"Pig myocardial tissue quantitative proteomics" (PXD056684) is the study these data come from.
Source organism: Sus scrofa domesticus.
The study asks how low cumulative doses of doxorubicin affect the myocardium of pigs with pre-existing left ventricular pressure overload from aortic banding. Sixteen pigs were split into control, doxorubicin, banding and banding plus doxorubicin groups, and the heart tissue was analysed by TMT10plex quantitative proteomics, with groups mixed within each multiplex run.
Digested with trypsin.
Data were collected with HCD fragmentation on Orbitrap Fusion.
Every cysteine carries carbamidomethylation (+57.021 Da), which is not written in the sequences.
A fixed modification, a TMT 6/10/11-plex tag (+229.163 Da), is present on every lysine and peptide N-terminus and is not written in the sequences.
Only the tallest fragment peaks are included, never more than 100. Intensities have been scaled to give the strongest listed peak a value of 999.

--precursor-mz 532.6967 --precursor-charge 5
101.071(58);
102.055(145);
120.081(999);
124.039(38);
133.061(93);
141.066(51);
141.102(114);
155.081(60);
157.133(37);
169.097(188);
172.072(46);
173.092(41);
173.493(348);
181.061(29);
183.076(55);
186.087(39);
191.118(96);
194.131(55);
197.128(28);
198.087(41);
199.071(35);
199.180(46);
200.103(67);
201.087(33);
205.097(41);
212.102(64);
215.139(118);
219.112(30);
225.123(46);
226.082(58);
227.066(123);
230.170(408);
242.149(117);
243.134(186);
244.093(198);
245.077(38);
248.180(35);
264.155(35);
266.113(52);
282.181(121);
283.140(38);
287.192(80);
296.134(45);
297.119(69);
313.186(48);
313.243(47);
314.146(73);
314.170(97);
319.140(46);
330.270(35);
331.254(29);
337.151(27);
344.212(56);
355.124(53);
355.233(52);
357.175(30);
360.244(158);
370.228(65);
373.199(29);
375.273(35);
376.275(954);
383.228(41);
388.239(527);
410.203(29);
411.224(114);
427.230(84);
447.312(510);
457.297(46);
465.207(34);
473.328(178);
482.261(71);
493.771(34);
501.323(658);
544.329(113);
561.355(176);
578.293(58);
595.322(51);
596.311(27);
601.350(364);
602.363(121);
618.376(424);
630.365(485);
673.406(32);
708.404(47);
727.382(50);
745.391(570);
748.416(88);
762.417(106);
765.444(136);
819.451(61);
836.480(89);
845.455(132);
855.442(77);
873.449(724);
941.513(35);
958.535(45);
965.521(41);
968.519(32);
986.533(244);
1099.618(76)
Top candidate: GTLEDQIIQANPALEAFGNAK selected as M+1 [leaning]; GTLEDQIISANPLLEAFGNAK [doubtful]
Neutral mass: 2658.447 Da (M+1 peak)
Matched peaks (best match):
Imm-Q: 101.071
Imm-E: 102.055
Imm-F: 120.081
internal PA-CO: 141.102
internal PA: 169.097
internal GN: 172.072
internal EA-CO: 173.092
internal EA-H2O: 183.076
internal AN: 186.087
internal AF-CO: 191.118
internal TL-H2O: 197.128
internal QA: 200.103
internal EA: 201.087
internal FG: 205.097
internal NP: 212.102
internal TL: 215.139
internal AF: 219.112
internal LE-H2O: 225.123
internal ED-H2O: 227.066
cleaved tag: 230.170
internal QI: 242.149
internal LE: 243.134
internal DQ: 244.093
internal ED: 245.077
internal PAL: 282.181
internal ANP: 283.140
b1: 287.192
internal IQA: 313.186
internal QAN: 314.146
internal ALE: 314.170
internal FGN: 319.140
internal QII: 355.233
internal DQI: 357.175
a2: 360.244
b2-H2O: 370.228
y1: 376.275
y5²⁺: 383.228
b2: 388.239
internal PALE: 411.224
internal IQAN: 427.230
y2: 447.312
a3: 473.328
internal PALEA: 482.261
b3: 501.323
y3-NH3: 544.329
y3: 561.355
y4-NH3: 601.350
y4: 618.376
b4: 630.365
b5-H2O: 727.382
b5: 745.391
y5-NH3: 748.416
y5: 765.444
y6-NH3: 819.451
y6: 836.480
a6: 845.455
b6-H2O: 855.442
b6: 873.449
a7: 958.535
y7: 965.521
b7-H2O: 968.519
b7: 986.533
b8: 1099.618